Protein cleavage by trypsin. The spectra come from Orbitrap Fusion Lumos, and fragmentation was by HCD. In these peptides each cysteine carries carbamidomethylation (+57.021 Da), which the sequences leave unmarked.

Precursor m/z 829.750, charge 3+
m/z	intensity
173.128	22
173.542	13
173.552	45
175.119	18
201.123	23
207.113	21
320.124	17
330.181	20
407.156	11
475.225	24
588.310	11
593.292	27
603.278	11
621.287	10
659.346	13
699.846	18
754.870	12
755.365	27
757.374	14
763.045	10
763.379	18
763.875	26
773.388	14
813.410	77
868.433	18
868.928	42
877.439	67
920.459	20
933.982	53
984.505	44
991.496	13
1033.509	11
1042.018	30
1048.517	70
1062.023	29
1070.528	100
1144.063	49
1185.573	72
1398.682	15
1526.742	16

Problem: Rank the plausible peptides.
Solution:
1. LSFGDTLQVQNVHGAFNALGGADR (99%)

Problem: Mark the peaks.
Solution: a2 = 173.128, y1 = 175.119, b2 = 201.123, internal FGD = 320.124, internal SFGD = 407.156, y5 = 475.225, y6 = 588.310, y12++ = 593.292, b6-H2O = 603.278, b6 = 621.287, y7 = 659.346, y14++ = 699.846, y15-H2O++ = 754.870, y22+++ = 763.045, y22+++ isotope = 763.379, y15++ = 763.875, y8 = 773.388, y16++ = 813.410, y17-H2O++ = 868.433, y17-NH3++ = 868.928, y17++ = 877.439, y9 = 920.459, y18++ = 933.982, y19++ = 984.505, y10 = 991.496, y20-NH3++ = 1033.509, y20++ = 1042.018, y11 = 1048.517, y21-NH3++ = 1062.023, y21++ = 1070.528, y22++ = 1144.063, y12 = 1185.573, y14 = 1398.682, y15 = 1526.742